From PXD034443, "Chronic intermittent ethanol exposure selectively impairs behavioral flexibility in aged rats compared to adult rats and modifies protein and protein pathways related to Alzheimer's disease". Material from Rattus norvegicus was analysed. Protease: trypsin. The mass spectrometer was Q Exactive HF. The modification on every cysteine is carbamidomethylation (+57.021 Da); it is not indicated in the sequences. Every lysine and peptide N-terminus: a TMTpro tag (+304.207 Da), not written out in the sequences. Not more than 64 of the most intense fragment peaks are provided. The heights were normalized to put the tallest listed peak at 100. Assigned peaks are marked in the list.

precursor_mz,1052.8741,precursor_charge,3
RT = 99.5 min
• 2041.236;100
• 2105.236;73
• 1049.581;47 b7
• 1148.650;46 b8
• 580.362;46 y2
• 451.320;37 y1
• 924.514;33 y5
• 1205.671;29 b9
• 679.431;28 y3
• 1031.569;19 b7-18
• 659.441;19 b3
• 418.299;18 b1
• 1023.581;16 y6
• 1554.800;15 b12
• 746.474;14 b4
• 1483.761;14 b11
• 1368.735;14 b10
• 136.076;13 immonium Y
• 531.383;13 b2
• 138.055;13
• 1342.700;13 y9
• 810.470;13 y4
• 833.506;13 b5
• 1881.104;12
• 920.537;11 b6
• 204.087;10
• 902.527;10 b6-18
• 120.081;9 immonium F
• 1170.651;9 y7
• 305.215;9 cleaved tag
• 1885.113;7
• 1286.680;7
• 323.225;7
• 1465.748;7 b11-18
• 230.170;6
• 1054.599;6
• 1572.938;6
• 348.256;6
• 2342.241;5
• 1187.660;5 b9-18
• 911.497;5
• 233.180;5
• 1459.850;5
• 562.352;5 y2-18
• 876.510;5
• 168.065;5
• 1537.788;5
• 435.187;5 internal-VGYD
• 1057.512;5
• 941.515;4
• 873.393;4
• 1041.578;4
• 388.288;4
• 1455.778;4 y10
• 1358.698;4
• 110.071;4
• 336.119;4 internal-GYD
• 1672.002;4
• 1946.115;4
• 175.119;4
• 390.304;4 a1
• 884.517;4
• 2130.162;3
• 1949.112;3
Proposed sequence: ILQSSSEVGYDAM[Oxidation]LGDFVNMVEK
Probability correct: 0.99
Next best: none found
PTMs: oxidation on M13 | Molecular formula: C126[13C]14H224N28[15N]4O45S2 | Intensity explained: 61% | Precursor neutral mass: 3155.600 Da | Stretches of unproven order: G15-D16